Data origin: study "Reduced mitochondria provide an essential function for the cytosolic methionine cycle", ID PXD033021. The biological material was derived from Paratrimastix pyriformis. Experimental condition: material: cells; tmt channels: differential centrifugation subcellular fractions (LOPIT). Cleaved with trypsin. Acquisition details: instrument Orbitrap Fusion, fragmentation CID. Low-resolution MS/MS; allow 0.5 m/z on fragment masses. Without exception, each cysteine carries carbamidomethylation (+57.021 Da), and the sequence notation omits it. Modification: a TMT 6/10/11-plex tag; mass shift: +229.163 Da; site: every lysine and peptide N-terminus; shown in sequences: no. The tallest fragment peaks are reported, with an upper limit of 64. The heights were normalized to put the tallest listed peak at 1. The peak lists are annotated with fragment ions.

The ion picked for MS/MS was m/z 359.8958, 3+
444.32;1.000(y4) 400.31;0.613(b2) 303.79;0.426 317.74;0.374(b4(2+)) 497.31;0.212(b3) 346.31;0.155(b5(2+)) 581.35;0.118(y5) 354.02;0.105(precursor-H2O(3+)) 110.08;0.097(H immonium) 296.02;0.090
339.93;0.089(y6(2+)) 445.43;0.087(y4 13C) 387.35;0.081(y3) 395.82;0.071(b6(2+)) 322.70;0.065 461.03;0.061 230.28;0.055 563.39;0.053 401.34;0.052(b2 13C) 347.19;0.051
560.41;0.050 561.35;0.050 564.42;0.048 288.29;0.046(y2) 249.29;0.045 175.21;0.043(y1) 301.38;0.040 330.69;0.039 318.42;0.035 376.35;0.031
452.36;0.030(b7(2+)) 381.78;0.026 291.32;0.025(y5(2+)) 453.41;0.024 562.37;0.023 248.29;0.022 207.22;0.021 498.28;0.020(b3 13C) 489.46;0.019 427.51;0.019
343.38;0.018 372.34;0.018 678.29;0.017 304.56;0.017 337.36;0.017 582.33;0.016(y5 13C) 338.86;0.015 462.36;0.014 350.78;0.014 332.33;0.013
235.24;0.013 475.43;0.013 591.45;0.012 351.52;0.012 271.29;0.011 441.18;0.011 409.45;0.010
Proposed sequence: AVPHGVLR (99%)
Chemical formula: C46[13C]4H85N14[15N]O11 | Theoretical neutral mass: 1076.6658 Da | Cleavages seen: 6 of 7 | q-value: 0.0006 | Protein match: Aminoacyl-histidine dipeptidase (PAPYR_4967, A0ABQ8UIW2) | Taxon: Paratrimastix pyriformis | Measured neutral mass: 1076.666 Da | Specificity: one end was not made by the enzyme | Order taken from the database: A1-V2